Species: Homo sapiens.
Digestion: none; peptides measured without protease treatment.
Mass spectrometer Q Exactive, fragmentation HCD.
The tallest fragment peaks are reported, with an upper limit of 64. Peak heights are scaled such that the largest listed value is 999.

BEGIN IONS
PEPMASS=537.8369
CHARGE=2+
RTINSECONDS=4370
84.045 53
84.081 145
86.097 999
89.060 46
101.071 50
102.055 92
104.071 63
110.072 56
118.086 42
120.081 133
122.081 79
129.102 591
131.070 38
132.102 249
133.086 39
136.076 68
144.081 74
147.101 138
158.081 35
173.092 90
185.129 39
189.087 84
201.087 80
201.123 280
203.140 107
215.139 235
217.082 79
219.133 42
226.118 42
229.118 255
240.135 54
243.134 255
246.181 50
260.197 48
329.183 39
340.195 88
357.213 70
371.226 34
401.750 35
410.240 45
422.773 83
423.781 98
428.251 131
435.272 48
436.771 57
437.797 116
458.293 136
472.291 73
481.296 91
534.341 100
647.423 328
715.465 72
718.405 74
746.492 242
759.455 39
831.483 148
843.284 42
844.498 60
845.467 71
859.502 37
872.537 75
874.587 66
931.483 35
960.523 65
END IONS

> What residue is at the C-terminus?
F, that is, phenylalanine.

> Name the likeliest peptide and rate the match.
AEKVLVLRF
Confidence: confident, 99%

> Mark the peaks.
86.10 = imm(L/I), 647.42 = y5, 746.49 = y6, 84.08 = imm(K-NH3), 120.08 = imm(F), 428.25 = b4, 437.80 = y7++, 534.34 = y4, 102.06 = imm(E), 173.09 = a2, 201.09 = b2, 357.21 = internal EKV, 874.59 = y7, 84.05 = imm(E-H2O), 435.27 = y3, 410.24 = b4-H2O, 329.18 = b3

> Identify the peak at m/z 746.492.
The ion observed at m/z 746.492 is y6. It represents the last 6 residues (VLVLRF), charge 1+.

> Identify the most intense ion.
Peak at m/z 86.097, assigned imm(L/I): the immonium ion of leucine or isoleucine.

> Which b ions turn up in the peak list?
b2, b3 and b4.

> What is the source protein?
Thioredoxin-like protein 4B (TXNL4B, Q9NX01), residues 22 to 30.